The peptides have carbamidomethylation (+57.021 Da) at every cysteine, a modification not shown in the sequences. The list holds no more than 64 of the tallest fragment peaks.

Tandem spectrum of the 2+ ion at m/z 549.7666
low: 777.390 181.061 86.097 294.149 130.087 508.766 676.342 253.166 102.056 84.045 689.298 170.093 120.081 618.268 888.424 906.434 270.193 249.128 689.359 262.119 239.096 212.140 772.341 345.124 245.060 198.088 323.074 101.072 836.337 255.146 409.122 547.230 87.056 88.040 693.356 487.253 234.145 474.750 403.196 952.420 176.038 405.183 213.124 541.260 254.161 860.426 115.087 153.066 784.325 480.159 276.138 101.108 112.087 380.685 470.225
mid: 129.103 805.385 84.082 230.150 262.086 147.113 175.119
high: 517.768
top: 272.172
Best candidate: IRYDQEM[Oxidation]K (firm)
Modifications: oxidation on M7 | Formula: C46H75N13O16S | Error: +1.0 ppm | Explained intensity: 49% | Backbone bonds with an ion: 4 of 7 | Protein: High mobility group protein B2 (HMGB2, A0A671UQI4) | Protein positions: 68-75 | Protein's organism: Sparus aurata | Precursor neutral mass: 1097.519 Da | Order not shown by the fragments: I1-R2, Y3-Q5
Interpreted peaks: 84.05 = immonium E-H2O, 84.08 = immonium K-NH3, 86.10 = immonium L/I, 88.04 = immonium D, 101.07 = immonium Q, 101.11 = immonium K, 102.06 = immonium E, 112.09 = immonium R-NH3, 129.10 = y1-H2O, 130.09 = y1-NH3, 147.11 = y1, 230.15 = y2-CH4SO, 253.17 = b2-NH3, 270.19 = b2, 276.14 = y2-H2O, 294.15 = y2, 403.20 = b6^2, 405.18 = y3-H2O, 487.25 = y4-CH4SO, 517.77 = p-CH4SO^2, 676.34 = b5, 777.39 = a6, 805.39 = b6, 888.42 = b7-CH4SO, 952.42 = b7
Further peaks fit a co-eluting peptide: NM[Oxidation]M[Oxidation]AACDPR, 2+, precursor 549.21. Ions: 175.12 = y1, 262.09 = b2, 272.17 = y2, 409.12 = b3, 480.16 = b4, 547.23 = y4, 618.27 = y5, 836.34 = y7

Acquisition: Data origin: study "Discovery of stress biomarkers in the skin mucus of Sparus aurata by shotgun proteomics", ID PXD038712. The sample material stems from Sparus aurata. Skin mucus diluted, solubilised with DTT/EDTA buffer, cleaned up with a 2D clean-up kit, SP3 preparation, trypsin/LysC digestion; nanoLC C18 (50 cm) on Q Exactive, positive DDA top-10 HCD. Conditions of this sample: material: skin mucus; treatment: hypoxia. Protease used: trypsin. Data acquired on Q Exactive.